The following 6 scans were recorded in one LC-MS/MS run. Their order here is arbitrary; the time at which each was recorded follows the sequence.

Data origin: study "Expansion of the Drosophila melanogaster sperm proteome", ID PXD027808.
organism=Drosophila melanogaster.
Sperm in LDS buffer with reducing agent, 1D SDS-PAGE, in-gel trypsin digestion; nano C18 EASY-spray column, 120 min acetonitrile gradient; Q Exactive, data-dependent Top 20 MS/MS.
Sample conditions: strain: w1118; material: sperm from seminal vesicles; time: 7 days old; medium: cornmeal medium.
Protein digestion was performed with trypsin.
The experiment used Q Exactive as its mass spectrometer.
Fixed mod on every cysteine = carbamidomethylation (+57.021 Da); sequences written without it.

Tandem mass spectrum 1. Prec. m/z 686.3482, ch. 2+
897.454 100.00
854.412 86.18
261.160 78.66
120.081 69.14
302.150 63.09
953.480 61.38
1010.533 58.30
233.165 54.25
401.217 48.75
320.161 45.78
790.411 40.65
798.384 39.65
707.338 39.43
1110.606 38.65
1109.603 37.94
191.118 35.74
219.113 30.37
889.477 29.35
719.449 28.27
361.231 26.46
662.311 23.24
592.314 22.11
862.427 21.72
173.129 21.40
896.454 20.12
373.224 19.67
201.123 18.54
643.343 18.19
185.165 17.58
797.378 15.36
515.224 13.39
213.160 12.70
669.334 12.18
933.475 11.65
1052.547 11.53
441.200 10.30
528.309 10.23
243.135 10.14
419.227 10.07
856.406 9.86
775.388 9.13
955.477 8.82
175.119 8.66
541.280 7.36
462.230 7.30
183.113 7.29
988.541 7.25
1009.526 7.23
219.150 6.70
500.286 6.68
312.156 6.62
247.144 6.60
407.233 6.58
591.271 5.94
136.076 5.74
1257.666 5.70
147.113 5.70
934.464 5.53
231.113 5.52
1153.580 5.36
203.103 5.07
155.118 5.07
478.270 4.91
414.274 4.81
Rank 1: AFTVVFN[Deamidated]NAM[Oxidation]LK
Est. probability: 95%
Lower-ranked matches: -
Fragment ions: 854.412 y7, 120.081 immonium F, 302.150 b3-H2O, 953.480 y8, 401.217 b4-H2O, 320.161 b3, 790.411 y7-CH4SO, 707.338 y6, 191.118 a2, 219.113 b2, 889.477 y8-CH4SO, 592.314 y5, 643.343 y6-CH4SO, 1052.547 y9, 419.227 b4, 988.541 y9-CH4SO, 500.286 b5-H2O, 407.233 y3, 147.113 y1, 1153.580 y10, 478.270 y4, 414.274 y4-CH4SO
RT: 70.0 min

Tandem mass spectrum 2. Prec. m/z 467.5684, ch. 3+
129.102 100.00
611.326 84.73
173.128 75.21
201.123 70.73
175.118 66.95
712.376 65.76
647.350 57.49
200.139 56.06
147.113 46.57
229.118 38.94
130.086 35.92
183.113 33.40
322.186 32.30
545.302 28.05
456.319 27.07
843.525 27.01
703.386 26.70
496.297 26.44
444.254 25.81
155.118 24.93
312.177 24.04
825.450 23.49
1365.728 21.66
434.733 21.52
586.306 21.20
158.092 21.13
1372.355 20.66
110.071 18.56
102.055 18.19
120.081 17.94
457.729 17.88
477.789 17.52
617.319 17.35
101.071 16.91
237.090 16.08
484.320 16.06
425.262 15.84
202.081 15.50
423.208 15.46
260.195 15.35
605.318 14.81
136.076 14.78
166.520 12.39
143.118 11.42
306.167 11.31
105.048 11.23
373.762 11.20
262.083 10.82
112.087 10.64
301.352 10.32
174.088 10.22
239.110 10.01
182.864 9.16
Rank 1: NSLNM[Oxidation]LTN[Deamidated]ALHR
Est. probability: 99%
Lower-ranked matches: -
Fragment ions: 611.326 y5, 175.118 y1, 712.376 y6, 322.186 int(ALH), 496.297 y4, 312.177 y2, 825.450 y7, 158.092 y1-NH3, 110.071 immonium H, 425.262 y3, 202.081 b2, 306.167 y5++, 112.087 immonium R-NH3, 174.088 a2
RT: 50.8 min

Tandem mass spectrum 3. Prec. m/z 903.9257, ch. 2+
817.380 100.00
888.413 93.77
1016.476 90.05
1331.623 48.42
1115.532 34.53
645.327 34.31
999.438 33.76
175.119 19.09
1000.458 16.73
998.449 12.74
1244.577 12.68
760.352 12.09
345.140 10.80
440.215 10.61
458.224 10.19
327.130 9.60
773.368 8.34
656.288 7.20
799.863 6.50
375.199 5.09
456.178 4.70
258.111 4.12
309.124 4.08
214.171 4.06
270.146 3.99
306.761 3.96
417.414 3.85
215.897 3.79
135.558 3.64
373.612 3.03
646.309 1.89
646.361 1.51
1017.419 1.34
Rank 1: SSTSLSEVQAGN[Deamidated]GNVAER
Est. probability: 95%
Lower-ranked matches: -
Fragment ions: 817.380 y8, 888.413 y9, 1016.476 y10, 1331.623 y13, 1115.532 y11, 645.327 y6, 999.438 y10-NH3, 175.119 y1, 998.449 y10-H2O, 1244.577 y12, 760.352 y7, 345.140 b4-H2O, 458.224 b5-H2O, 773.368 b8-H2O, 375.199 y3, 258.111 b3-H2O
RT: 45.7 min

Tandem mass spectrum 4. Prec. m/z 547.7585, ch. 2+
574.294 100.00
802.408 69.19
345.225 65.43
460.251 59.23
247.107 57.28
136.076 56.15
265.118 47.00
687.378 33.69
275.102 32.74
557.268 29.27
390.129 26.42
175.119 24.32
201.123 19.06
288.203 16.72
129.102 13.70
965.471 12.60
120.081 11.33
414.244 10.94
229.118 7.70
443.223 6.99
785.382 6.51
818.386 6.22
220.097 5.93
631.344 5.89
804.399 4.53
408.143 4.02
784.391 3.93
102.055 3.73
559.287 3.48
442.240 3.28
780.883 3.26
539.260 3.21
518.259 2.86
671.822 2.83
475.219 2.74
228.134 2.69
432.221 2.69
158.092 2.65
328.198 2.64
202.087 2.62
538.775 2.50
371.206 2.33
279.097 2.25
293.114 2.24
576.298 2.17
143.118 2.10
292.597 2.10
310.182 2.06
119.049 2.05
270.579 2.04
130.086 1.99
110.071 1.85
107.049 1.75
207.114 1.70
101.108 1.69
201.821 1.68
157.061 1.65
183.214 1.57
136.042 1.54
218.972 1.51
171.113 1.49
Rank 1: EYDLNN[Deamidated]GLR
Est. probability: 99%
Lower-ranked matches: -
Fragment ions: 574.294 y5, 802.408 y7, 345.225 y3, 460.251 y4, 136.076 immonium Y, 265.118 a2, 687.378 y6, 275.102 b2-H2O, 557.268 y5-NH3, 390.129 b3-H2O, 175.119 y1, 201.123 int(DL-CO), 288.203 y2, 965.471 y8, 229.118 int(DL), 443.223 y4-NH3, 785.382 y7-NH3, 408.143 b3, 784.391 y7-H2O, 102.055 a1, 442.240 y4-H2O, 228.134 int(LN), 158.092 y1-NH3, 328.198 y3-NH3, 279.097 int(YD), 293.114 b2, 143.118 int(GL-CO), 171.113 int(GL)
RT: 51.8 min

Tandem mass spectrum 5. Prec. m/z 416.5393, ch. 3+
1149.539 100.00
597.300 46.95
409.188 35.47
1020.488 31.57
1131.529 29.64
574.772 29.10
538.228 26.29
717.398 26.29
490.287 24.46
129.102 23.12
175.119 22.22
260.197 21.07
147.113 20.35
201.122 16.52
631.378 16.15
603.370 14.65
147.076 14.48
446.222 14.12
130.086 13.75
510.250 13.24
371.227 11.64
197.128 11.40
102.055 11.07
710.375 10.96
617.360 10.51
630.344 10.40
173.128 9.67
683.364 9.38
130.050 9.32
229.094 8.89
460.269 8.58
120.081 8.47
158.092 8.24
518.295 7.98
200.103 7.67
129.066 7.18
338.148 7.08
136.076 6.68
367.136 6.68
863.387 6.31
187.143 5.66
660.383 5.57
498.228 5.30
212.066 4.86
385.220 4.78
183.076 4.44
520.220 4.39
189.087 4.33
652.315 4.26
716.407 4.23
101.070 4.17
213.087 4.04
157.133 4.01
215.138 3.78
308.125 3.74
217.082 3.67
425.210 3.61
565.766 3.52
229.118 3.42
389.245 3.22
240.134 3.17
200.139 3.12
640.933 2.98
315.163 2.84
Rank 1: VERPDLEAM[Dioxidation]R
Est. probability: 90%
Lower-ranked matches: -
Fragment ions: 597.300 b5, 409.188 y3, 1131.529 y9-NH3, 574.772 y9++, 538.228 y4, 175.119 y1, 201.122 a2, 510.250 y8++, 102.055 immonium E, 710.375 b6, 158.092 y1-NH3, 338.148 y2, 863.387 y7, 498.228 int(ERPD), 385.220 b3, 520.220 y4-H2O, 565.766 y9-H2O++, 229.118 b2
RT: 38.9 min

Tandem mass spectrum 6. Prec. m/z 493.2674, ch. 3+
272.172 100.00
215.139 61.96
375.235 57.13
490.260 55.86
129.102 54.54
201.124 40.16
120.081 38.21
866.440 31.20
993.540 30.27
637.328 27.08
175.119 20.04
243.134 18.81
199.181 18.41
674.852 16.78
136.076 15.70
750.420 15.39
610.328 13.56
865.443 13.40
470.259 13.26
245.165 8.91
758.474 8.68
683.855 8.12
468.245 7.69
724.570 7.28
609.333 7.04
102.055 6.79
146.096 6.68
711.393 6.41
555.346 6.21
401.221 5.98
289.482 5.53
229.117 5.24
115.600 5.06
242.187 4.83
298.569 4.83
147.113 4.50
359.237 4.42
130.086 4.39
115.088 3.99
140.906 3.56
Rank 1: LEELKDLFN[Deamidated]TVR
Est. probability: 99%
Lower-ranked matches: -
Fragment ions: 215.139 a2, 375.235 y3, 490.260 y4, 201.124 int(TV), 120.081 immonium F, 993.540 y8, 637.328 y5, 175.119 y1, 243.134 b2, 750.420 y6, 865.443 y7, 609.333 y10-H2O++, 102.055 immonium E, 229.117 int(DL), 242.187 int(LK)
RT: 70.7 min